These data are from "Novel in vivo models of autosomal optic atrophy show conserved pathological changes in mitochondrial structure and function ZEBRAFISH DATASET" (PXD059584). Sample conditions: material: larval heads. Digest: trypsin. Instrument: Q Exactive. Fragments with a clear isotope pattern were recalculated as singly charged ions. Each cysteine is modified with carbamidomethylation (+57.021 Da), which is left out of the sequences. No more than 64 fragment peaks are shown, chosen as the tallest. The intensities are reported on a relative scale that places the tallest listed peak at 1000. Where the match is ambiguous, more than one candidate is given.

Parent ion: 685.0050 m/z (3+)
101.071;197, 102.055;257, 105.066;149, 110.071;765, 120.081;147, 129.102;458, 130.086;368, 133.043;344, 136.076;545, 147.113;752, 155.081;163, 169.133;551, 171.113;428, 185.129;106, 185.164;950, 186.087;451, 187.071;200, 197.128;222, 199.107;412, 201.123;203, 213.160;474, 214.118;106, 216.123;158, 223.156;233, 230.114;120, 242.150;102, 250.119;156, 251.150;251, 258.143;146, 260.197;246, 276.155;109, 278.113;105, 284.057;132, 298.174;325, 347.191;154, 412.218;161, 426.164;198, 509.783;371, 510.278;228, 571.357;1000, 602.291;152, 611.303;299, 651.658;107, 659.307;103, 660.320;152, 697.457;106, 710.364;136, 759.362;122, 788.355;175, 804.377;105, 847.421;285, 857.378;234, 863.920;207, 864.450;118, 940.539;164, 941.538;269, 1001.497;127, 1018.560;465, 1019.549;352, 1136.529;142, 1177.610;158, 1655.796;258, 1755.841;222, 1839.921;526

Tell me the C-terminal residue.
It is lysine (K).

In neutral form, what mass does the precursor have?
Mass (neutral) 2051.993 Da, computed as (m/z − 1.00728) × 3.

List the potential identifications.
TPVNYTQLAAM(ox)HVTYAEK (prob. 99%)

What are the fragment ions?
110.071 → Imm-H
147.113 → y1
136.076 → Imm-Y
129.102 → y1-H2O
171.113 → a2
199.107 → b2
130.086 → y1-NH3
298.174 → b3
611.303 → y5
847.421 → y7
102.055 → Imm-E
1755.841 → y15
101.071 → Imm-Q
412.218 → b4
347.191 → y3
258.143 → y2-H2O
1136.529 → y10
710.364 → y6
1001.497 → y9-CH4SO
276.155 → y2
804.377 → b7
659.307 → b6-NH3

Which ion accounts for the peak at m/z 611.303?
Identity of m/z 611.303: y5 - the last 5 residues (TYAEK), charge 1+.

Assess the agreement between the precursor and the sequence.
Calculated m/z: 685.0068; error: -2.7 ppm.

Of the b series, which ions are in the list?
b2, b3, b4 and b7.

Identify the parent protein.
Glutathione peroxidase (gpx4b, A0A8M1N743), residues 70 to 87.